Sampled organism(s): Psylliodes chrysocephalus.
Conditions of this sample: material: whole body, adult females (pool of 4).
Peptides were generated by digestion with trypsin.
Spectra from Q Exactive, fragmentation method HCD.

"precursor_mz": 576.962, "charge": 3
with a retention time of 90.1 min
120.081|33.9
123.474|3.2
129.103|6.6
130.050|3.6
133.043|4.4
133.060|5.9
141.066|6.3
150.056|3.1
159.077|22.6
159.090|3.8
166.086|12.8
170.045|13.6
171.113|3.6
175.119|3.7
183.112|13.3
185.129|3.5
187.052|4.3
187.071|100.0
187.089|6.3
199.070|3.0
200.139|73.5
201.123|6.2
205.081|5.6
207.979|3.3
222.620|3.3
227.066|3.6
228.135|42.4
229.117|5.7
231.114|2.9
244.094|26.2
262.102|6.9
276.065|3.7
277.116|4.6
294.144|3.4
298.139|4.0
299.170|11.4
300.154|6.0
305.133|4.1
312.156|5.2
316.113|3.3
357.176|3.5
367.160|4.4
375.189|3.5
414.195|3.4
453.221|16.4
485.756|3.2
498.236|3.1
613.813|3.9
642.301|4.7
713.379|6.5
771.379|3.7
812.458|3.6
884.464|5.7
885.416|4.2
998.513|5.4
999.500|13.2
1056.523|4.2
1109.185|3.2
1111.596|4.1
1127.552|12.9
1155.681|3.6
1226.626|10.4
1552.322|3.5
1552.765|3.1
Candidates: {"NLADEVKDLLDQIGEG": 0.99}
Modifications: none; Elemental formula: C73H121N19O29; Bond coverage: 11 of 15; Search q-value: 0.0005; From protein: Myosin heavy chain, muscle (PSYICH_LOCUS1747, A0A9P0CBR1); Position in protein: 1501-1516; Taxon: Psylliodes chrysocephalus; Measured neutral mass: 1727.864 Da; Residues whose order the peaks leave open: N1-L2, E5-V6, K7-D8, E15-G16
Fragment annotation:
IG internal: 171.113
LA internal: 185.129
y(2)-H2O: 187.071
a(2): 200.139
EV-CO internal: 201.123
y(2): 205.081
b(2): 228.135
EV internal: 229.117
y(3)-H2O: 244.094
y(3): 262.102
b(3): 299.170
LAD internal: 300.154
ADE internal: 316.113
y(4)-H2O: 357.176
y(4): 375.189
b(4): 414.195
b(11)++: 613.813
b(6): 642.301
b(8): 885.416
b(9): 998.513
b(10): 1111.596
b(11): 1226.626